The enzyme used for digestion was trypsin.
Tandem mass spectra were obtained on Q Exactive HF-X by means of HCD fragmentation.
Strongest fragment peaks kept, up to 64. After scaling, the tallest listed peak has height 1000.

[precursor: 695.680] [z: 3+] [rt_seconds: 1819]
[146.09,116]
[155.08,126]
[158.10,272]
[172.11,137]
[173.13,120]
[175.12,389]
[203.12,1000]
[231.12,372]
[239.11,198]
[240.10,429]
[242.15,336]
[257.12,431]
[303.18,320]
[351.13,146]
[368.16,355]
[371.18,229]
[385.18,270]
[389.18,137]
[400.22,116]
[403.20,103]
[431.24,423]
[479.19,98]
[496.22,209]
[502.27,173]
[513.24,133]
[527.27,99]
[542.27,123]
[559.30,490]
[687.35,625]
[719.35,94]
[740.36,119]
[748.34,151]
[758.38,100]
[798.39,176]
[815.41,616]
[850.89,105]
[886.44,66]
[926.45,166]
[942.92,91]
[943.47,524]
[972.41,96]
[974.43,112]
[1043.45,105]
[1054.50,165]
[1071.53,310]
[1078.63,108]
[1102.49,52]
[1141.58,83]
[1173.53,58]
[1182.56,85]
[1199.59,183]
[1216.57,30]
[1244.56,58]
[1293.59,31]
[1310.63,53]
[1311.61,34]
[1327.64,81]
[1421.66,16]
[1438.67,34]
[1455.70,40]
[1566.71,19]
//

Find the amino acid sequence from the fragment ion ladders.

The precursor appears at m/z 695.680 with charge 3+; its neutral mass is 2084.018 Da.

y-ion series, C-terminus onward, starting at 19.018 (water plus a proton):
y1 175.12: +156.10 = R
y2 303.18: +128.06 = Q
y3 431.24: +128.06 = Q
y4 559.30: +128.06 = Q
y5 687.35: +128.05 = Q
y6 815.41: +128.06 = Q
y7 943.47: +128.06 = Q
y8 1071.53: +128.06 = Q
y9 1199.59: +128.06 = Q
y10 1327.64: +128.05 = Q
y11 1455.70: +128.06 = Q
Step from the last y ion to MH+: 629.33 = an open gap

The b ladder begins at 1.007 (a proton) and is read from the N-terminus:
b2 231.12: +230.11 = tentatively M + V, order unknown
b4 389.18: +158.06 = tentatively A + S, or G + T, order unknown
b5 502.27: +113.09 = L/I
b7 758.38: +256.11 = perhaps Q + Q
b8 886.44: +128.06 = Q

The complement of y 1455.70 lies 128.06 from b 502.27: Q

Reading, N- to C-terminus: (230.11 Da)(158.06 Da)LQQQQQQQQQQQR (unresolved stretches are given as masses). Leu and Ile weigh the same, so both are written L.

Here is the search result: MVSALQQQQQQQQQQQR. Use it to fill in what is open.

Gap 230.11 -> MV (230.109)
Gap 158.06 -> SA (158.069)
Calculated mass 2084.018 Da; observed 2084.018 Da.

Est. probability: 0.99
Fragment annotation: {"a2+": 203.12, "y5+": 687.35, "y6+": 815.41, "y7+": 943.47, "y4+": 559.30, "internal QQ": 257.12, "y3+": 431.24, "y1+": 175.12, "b2+": 231.12, "internal LQ": 242.15, "y2+": 303.18, "y8+": 1071.53, "internal QQQ": 385.18, "b4-H2O+": 371.18, "y9+": 1199.59, "y6-NH3+": 798.39, "b5+": 502.27, "y7-NH3+": 926.45, "y8-NH3+": 1054.50, "b4+": 389.18, "internal QQQQ": 513.24, "y4-NH3+": 542.27, "internal SALQ": 400.22, "b7+": 758.38, "y9-NH3+": 1182.56, "y10+": 1327.64, "b8+": 886.44, "y10-NH3+": 1310.63, "y11+": 1455.70, "y11-NH3+": 1438.67}